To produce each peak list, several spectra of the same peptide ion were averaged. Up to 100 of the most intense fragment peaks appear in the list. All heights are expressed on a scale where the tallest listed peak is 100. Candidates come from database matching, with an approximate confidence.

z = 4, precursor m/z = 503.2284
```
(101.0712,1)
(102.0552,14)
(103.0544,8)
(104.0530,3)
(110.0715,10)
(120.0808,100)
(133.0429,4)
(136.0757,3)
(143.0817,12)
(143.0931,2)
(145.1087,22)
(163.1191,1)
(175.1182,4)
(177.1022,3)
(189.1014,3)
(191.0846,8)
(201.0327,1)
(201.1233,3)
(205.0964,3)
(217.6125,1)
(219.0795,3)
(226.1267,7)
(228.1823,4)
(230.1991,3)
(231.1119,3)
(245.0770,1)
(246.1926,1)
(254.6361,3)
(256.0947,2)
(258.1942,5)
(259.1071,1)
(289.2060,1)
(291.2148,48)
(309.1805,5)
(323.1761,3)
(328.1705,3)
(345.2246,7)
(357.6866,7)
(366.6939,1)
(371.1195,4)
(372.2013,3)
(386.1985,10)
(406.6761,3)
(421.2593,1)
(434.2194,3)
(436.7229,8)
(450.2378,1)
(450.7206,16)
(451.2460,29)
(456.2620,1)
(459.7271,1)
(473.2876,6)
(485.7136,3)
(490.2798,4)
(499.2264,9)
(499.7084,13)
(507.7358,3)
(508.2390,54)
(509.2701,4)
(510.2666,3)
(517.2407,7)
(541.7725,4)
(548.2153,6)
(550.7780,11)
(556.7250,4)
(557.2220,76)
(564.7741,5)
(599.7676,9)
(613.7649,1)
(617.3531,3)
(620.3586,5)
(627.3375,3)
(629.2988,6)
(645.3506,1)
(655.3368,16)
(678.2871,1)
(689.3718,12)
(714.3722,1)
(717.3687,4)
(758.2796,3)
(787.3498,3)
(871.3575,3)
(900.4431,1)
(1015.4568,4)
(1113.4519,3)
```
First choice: [iTRAQ4plex]-IYSHS[Phospho]GEDIEFGC[Carbamidomethyl]K[iTRAQ4plex]
Conf.: 65%
Also possible: [iTRAQ4plex]-IYS[Phospho]HSGEDIEFGC[Carbamidomethyl]K[iTRAQ4plex] - 30%
Localization is not certain.
Protein match: Complement factor H (Cfh, P06909) | Position in protein: 1194-1207 | Taxon: Mus musculus
Interpreted peaks for the leading candidate:
- 291.2148: y1
- 451.2460: y2
- 226.1267: y2++
- 254.6361: y3++
- 655.3368: y4
- 328.1705: y4++
- 258.1942: b1
- 421.2593: b2
- 645.3506: b4
- 323.1761: b4++
- 406.6761: b5++
- 499.7084: b7++
- 1113.4519: b8
- 557.2220: b8++
- 613.7649: b9++
- 678.2871: b10++
- 434.2194: y2-NH3
- 217.6125: y2-NH3++
- 490.2798: b3-H2O
- 627.3375: b4-H2O
- 714.3722: b5-H3PO4
- 357.6866: b5-H3PO4++
- 386.1985: b6-H3PO4++
- 900.4431: b7-H3PO4
- 450.7206: b7-H3PO4++
- 1015.4568: b8-H3PO4
- 508.2390: b8-H3PO4++
- 548.2153: b8-H2O++
- 564.7741: b9-H3PO4++
- 629.2988: b10-H3PO4++
- 230.1991: a1
- 617.3531: a4
- 177.1022: internal FG-CO
- 205.0964: internal FG
- 245.0770: internal ED
- 102.0552: imm(E)
- 110.0715: imm(H)
- 120.0808: imm(F)
- 133.0429: imm(C(cam))
- 136.0757: imm(Y)
- 145.1087: tag ion

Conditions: Taxon: Mus musculus. Fragmentation technique: HCD.